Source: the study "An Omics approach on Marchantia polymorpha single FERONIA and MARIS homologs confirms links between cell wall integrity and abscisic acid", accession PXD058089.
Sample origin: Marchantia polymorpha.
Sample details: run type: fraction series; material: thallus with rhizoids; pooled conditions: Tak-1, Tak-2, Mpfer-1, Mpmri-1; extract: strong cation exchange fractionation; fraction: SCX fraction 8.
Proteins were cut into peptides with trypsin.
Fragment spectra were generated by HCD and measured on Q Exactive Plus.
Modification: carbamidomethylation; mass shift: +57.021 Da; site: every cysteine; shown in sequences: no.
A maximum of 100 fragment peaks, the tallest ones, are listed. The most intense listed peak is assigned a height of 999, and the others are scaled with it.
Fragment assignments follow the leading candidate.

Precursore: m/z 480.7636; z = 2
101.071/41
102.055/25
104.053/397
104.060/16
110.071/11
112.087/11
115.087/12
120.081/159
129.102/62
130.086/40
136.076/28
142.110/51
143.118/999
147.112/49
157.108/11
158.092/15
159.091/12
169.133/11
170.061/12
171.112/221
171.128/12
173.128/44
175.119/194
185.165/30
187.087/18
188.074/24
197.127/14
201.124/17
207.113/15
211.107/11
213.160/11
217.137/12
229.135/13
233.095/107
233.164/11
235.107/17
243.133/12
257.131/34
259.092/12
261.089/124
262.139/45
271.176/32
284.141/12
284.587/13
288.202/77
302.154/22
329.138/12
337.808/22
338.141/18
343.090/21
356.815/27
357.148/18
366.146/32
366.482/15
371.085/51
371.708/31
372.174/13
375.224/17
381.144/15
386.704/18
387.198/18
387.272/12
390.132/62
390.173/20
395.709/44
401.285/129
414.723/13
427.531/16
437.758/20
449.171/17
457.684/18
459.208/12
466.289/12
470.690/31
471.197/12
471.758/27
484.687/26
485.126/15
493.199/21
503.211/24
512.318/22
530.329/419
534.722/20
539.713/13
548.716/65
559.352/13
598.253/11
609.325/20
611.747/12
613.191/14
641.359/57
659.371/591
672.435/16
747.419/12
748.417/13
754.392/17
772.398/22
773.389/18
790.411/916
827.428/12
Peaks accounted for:
102.055,Imm-E
104.053,Imm-M
112.087,Imm-R-NH3
143.118,a2
157.108,y1-H2O
158.092,y1-NH3
171.112,b2
175.119,y1
233.095,internal ME-CO
243.133,internal EI
259.092,internal EE
261.089,internal ME
271.176,y2-NH3
284.141,b3-H2O
288.202,y2
302.154,b3
372.174,internal EEI
386.704,y6-H2O++
387.198,y6-NH3++
390.132,internal MEE
395.709,y6++
401.285,y3
471.758,precursor-H2O++
512.318,y4-H2O
530.329,y4
641.359,y5-H2O
659.371,y5
772.398,y6-H2O
773.389,y6-NH3
790.411,y6
Top hit: GIMEEILR, very high, 99%
Modified residues: none
Error: +1.7 ppm
Share of listed intensity explained: 74%
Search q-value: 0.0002
Precursor neutral mass: 959.513 Da